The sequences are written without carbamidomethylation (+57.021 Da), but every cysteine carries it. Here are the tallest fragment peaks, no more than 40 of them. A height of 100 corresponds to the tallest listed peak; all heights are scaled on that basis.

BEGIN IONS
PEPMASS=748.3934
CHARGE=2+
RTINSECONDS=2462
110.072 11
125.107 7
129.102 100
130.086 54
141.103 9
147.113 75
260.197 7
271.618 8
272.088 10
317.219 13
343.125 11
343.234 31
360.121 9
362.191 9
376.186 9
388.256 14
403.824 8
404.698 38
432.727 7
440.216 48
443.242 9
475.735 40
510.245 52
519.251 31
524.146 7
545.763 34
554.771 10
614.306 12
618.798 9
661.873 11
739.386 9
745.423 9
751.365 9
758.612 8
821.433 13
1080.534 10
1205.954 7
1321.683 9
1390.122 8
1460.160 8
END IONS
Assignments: 110.07 -> immonium H; 129.10 -> y1-H2O; 130.09 -> y1-NH3; 147.11 -> y1; 260.20 -> y2; 317.22 -> y3; 388.26 -> y4; 404.70 -> b7^2+; 440.22 -> b8^2+; 443.24 -> b3; 475.74 -> b9^2+; 510.25 -> b10-H2O^2+; 519.25 -> b10^2+; 545.76 -> b11-H2O^2+; 554.77 -> b11^2+; 614.31 -> b5; 618.80 -> b13^2+; 661.87 -> y14^2+; 739.39 -> prec-H2O^2+; 745.42 -> y9; 751.37 -> b6
Top candidate: (ac)-MIRNGHGAASAAGLK
Conf.: secure, 99%
Also possible: -
Elemental formula: C62H106N22O19S
Precursor error: -0.2 ppm
Explained intensity: 76%
Bonds covered: 12 of 14
Neutral mass: 1494.772 Da
Order not fixed by the main ion series: I2-R3, N4-G5

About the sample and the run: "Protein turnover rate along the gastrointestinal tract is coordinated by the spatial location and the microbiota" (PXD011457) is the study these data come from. The biological source of the sample is Mus musculus. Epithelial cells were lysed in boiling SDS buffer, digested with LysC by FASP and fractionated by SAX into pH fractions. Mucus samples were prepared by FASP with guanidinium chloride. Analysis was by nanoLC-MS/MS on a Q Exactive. Conditions of this sample: fraction: SAX fraction pH 11. How were the ions fragmented? By HCD.